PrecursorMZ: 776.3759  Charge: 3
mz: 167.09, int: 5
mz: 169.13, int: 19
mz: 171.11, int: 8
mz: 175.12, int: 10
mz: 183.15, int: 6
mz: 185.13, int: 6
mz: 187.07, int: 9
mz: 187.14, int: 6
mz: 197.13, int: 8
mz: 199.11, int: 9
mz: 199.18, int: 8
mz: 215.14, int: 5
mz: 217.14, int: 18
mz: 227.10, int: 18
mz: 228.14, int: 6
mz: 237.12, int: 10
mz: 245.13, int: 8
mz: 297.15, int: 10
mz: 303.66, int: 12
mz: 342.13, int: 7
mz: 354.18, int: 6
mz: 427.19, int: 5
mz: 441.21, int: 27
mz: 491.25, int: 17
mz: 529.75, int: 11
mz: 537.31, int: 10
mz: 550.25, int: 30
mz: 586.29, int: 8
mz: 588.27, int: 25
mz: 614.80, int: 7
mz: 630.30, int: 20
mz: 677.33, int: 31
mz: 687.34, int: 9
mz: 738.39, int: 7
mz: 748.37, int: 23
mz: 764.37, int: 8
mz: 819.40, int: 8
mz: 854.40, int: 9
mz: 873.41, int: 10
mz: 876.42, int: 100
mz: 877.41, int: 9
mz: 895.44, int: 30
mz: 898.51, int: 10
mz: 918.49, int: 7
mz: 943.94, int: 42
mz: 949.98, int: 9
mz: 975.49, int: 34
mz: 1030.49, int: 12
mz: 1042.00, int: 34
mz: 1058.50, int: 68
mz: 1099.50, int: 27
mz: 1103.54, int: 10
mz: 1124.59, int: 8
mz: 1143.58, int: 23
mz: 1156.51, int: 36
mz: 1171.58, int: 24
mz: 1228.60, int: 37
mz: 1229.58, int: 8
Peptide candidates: {"DATWRPPAYLGPEDAVFHGID": "99%"}
Modified residues: none; Theoretical neutral mass: 2326.1018 Da; Explained intensity: 49%; Backbone bonds with an ion: 10 of 20; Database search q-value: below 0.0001; Measured neutral mass: 2326.106 Da
Assigned peaks: 441.21 (y4), 588.27 (y5), 687.34 (y6), 873.41 (y8), 1099.50 (y10), 550.25 (y10++), 1156.51 (y11), 187.07 (b2), 630.30 (b5), 895.44 (b8), 1058.50 (b9), 529.75 (b9++), 1171.58 (b10), 586.29 (b10++), 1228.60 (b11), 614.80 (b11++), 943.94 (b17++), 1143.58 (a10), 171.11 (internal LG), 199.11 (internal PE-CO), 227.10 (internal PE), 342.13 (internal PED)

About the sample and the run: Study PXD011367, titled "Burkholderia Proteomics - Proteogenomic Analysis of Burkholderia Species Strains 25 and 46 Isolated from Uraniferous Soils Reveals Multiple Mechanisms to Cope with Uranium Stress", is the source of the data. Sample from Burkholderia sp. H5.7(2011). Proteins were cut into peptides with trypsin. Run on Q Exactive.